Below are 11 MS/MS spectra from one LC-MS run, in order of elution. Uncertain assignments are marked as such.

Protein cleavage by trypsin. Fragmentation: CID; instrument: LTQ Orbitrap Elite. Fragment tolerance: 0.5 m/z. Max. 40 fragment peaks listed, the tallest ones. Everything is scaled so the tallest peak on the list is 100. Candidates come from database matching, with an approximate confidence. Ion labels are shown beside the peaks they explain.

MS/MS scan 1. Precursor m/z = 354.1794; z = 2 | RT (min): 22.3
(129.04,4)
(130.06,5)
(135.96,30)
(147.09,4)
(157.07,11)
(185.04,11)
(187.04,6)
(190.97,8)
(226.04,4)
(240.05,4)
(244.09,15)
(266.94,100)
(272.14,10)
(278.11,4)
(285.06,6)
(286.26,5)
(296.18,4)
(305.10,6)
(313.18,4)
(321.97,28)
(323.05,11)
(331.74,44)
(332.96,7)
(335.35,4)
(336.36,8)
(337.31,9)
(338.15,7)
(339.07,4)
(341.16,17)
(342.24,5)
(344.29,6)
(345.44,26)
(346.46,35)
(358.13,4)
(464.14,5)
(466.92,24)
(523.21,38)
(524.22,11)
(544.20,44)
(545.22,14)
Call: no reliable match

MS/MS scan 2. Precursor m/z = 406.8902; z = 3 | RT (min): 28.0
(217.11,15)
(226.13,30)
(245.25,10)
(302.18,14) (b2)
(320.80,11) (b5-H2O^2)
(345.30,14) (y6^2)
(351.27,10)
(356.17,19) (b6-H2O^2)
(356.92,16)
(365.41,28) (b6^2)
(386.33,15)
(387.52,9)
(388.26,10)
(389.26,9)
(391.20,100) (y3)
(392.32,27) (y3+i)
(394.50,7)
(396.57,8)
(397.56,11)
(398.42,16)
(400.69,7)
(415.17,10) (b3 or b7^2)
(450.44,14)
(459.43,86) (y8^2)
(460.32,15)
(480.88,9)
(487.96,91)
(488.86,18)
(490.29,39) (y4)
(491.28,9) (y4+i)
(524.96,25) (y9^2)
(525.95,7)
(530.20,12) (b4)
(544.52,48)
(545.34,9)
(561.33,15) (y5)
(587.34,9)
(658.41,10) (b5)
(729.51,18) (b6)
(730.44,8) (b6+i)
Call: K[+42.0106]MLDKAVSER
ID confidence: 98%
Monoisotopic mass: 1217.6438 Da | Precursor error: +4.1 ppm | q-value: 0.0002 | From protein: Histone acetyltransferase p300 (EP300, Q09472) | Protein's organism: Homo sapiens

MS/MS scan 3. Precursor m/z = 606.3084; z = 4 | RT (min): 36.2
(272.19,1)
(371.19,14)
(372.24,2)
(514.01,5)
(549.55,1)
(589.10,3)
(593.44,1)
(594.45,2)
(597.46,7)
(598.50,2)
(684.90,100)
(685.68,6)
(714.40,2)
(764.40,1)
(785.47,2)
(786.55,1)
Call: none found

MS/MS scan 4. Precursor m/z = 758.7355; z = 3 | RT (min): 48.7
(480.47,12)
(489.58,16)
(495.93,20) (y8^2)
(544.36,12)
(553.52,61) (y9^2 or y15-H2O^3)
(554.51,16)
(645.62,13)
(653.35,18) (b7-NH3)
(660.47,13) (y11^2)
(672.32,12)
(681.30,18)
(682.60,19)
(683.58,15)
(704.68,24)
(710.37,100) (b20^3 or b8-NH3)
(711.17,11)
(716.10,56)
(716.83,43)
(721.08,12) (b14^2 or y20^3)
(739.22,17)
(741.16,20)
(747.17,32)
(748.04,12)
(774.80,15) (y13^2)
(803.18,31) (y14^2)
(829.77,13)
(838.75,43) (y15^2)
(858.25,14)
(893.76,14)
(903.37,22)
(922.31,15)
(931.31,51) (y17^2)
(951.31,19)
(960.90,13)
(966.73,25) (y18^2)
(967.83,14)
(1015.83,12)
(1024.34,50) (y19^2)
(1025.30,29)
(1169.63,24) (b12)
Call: NLDAGKAGVEVDDRGFIRVDK
ID confidence: 99%
Monoisotopic mass: 2273.1764 Da | Precursor error: +3.6 ppm | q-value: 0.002

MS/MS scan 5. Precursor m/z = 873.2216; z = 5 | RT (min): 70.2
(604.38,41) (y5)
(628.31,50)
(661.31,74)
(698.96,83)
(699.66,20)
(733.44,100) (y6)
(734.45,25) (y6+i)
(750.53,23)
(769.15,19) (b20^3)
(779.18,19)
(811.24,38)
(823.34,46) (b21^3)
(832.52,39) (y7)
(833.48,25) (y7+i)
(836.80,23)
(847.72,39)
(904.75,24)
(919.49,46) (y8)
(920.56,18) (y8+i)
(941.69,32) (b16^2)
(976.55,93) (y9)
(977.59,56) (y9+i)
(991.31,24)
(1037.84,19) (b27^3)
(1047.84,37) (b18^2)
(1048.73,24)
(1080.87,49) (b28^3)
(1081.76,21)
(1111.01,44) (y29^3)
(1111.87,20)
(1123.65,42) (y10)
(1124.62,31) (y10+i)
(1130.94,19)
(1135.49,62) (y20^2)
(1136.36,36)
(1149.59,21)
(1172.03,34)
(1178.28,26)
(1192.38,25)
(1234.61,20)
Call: EDNREFGGKPEDEQLHVLPLYKVSDVDEFGSVEAQEEK
ID confidence: 90%
Monoisotopic mass: 4361.0612 Da | Precursor error: +2.4 ppm | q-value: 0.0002 | From protein: Methylcytosine dioxygenase TET2 (TET2, Q6N021) | Protein's organism: Homo sapiens

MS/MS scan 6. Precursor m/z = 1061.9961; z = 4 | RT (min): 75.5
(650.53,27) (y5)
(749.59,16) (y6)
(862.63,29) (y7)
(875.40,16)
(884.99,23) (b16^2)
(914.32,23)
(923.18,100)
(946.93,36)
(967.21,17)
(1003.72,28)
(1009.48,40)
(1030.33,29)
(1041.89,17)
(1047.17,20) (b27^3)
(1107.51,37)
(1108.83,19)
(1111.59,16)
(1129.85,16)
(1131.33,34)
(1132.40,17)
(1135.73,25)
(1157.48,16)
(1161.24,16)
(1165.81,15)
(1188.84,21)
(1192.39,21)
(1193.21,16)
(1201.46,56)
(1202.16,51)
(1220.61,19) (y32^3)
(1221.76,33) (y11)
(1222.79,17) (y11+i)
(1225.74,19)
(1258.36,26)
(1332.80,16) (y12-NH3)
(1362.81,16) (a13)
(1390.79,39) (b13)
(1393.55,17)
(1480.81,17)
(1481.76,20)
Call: EGRPFSGVTAC[+57.0215]LDFC[+57.0215]AHAHRDLHNM[+15.9949]QNGSTLVC[+57.0215]TLTR
ID confidence: 85%
Monoisotopic mass: 4243.9521 Da | Precursor error: +0.8 ppm | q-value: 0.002 | From protein: Methylcytosine dioxygenase TET2 (TET2, Q6N021) | Protein's organism: Homo sapiens

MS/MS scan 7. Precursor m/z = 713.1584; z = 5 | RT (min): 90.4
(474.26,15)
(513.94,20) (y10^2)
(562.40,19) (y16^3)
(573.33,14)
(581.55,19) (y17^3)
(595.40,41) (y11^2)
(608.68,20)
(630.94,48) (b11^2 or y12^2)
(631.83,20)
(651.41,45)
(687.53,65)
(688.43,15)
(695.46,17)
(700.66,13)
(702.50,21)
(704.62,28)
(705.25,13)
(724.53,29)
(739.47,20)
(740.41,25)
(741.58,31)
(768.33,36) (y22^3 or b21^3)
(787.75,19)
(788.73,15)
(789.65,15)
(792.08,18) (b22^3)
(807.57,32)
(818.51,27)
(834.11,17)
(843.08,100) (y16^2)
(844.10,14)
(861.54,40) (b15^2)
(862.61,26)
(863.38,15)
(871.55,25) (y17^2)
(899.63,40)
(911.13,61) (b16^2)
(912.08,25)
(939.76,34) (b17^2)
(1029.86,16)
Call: RAVEGTPFEC[+57.0215]LKDAFVGPTLIAYSMEHPGAAAR
ID confidence: 90%
Monoisotopic mass: 3560.7544 Da | Precursor error: +0.3 ppm | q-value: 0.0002

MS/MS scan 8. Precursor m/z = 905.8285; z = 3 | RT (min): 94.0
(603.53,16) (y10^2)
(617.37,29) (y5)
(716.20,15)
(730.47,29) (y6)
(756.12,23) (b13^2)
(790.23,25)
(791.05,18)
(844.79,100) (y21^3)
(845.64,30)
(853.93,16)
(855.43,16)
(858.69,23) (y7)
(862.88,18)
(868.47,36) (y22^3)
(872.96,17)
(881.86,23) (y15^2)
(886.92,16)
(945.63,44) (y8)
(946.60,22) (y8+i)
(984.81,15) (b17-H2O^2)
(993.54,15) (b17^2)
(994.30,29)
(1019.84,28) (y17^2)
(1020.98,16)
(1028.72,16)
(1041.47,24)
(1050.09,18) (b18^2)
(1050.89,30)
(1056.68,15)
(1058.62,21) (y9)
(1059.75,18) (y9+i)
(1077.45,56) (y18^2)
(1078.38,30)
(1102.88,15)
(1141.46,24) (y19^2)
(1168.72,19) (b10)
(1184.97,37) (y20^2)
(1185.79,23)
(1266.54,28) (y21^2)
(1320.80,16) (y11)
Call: IAYSKDFETLKVDFLSKLPEMLK
ID confidence: 99%
Monoisotopic mass: 2714.4605 Da | Precursor error: +1.2 ppm | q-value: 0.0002 | From protein: Glutathione S-transferase class-mu 26 kDa isozyme (P08515) | Protein's organism: Schistosoma japonicum

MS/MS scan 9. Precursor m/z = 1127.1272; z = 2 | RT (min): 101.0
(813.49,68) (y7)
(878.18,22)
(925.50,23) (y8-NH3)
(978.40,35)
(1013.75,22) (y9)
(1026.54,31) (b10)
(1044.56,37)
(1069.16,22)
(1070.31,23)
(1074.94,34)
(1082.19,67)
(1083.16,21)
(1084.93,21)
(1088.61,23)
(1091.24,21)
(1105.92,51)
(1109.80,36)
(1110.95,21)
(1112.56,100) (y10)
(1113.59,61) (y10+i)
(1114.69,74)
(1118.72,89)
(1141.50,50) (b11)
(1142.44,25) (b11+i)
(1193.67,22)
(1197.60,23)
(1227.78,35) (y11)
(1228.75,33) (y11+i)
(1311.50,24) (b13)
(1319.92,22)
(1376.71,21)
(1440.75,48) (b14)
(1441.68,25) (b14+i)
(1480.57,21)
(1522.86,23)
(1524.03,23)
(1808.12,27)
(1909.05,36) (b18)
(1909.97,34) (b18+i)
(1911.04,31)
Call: C[+57.0215]GIVGAIAQRDVAEILLEGLR
ID confidence: 90%
Monoisotopic mass: 2252.2311 Da | Precursor error: +3.9 ppm | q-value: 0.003

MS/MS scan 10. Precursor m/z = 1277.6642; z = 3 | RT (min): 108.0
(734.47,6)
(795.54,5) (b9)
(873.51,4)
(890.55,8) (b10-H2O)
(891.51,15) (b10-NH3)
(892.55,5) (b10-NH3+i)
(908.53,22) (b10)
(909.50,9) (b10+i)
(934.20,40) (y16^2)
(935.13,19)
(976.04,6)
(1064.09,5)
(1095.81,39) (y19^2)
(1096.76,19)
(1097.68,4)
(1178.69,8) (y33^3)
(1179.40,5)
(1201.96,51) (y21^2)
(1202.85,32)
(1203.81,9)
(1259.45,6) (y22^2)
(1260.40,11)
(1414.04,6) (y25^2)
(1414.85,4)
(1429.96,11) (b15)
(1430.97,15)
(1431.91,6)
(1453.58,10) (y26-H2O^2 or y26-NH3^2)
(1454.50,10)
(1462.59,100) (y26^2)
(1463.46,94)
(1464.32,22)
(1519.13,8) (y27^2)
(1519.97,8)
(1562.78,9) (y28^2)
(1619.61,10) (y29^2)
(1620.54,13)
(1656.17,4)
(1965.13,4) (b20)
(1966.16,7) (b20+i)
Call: LIAGPAANSLPPIVDPDPLIPC[+57.0215]DLM[+15.9949]DGRDAFLTLAR
ID confidence: 90%
Monoisotopic mass: 3829.9747 Da | Precursor error: -1.0 ppm | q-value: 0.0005 | From protein: Histone acetyltransferase p300 (EP300, Q09472) | Protein's organism: Homo sapiens

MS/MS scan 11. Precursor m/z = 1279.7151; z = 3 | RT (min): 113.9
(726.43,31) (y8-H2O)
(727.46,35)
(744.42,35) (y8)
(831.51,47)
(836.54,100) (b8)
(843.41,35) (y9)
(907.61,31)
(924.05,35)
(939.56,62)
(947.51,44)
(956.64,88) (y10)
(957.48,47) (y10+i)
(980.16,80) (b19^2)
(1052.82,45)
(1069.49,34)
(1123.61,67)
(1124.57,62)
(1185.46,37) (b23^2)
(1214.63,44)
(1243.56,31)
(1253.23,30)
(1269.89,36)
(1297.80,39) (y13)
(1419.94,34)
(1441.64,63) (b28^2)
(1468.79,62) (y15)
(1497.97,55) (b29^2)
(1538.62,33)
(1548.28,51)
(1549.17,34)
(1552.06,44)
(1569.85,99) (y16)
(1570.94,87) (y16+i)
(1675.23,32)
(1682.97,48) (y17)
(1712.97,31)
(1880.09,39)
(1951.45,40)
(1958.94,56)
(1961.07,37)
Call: GKIDPILVPDPAQVAEMLAPVLTGNDLILVQGAGNIGK
ID confidence: 90%
Monoisotopic mass: 3836.1121 Da | Precursor error: +2.9 ppm | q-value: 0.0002